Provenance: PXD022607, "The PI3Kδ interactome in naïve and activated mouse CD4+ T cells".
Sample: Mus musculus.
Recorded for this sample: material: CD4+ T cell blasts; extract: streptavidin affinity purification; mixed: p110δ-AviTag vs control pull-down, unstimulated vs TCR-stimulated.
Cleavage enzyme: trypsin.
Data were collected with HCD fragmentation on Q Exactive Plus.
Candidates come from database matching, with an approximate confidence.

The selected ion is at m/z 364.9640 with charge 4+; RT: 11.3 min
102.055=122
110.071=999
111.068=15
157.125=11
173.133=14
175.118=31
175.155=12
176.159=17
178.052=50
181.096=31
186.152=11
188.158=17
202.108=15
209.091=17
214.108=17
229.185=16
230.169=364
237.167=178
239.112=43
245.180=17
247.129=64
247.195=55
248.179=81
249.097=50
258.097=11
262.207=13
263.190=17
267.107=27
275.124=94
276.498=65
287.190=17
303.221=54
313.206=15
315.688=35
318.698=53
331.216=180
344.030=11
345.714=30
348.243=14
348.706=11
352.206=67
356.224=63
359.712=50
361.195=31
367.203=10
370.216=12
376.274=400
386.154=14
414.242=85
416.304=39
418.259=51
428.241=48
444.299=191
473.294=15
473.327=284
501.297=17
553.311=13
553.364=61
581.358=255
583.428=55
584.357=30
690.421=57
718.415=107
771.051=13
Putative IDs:
  [TMT6plex]-TIHHHEPK[TMT6plex] (99%)
Mods: a TMT 6/10/11-plex tag on the N-terminus and a TMT 6/10/11-plex tag on K8 | Elemental formula: C60[13C]8H107N17[15N]2O16 | Matched intensity: 77% | Bond coverage: 7 of 7 | Organism: Mus musculus
Interpreted peaks: immonium E = 102.055 | immonium H = 110.071 | whole tag = 230.169 | y2^2 = 237.167 | int HE-CO = 239.112 | int HH-CO = 247.129 | int HE-H2O = 249.097 | int HE = 267.107 | int HH = 275.124 | a1 = 303.221 | b1 = 331.216 | b4^2 = 359.712 | b7^3 = 361.195 | y4^2 = 370.216 | y1 = 376.274 | a2 = 416.304 | b5^2 = 428.241 | b2 = 444.299 | y2 = 473.327 | a3 = 553.364 | b3 = 581.358 | y3-H2O = 584.357 | a4 = 690.421 | b4 = 718.415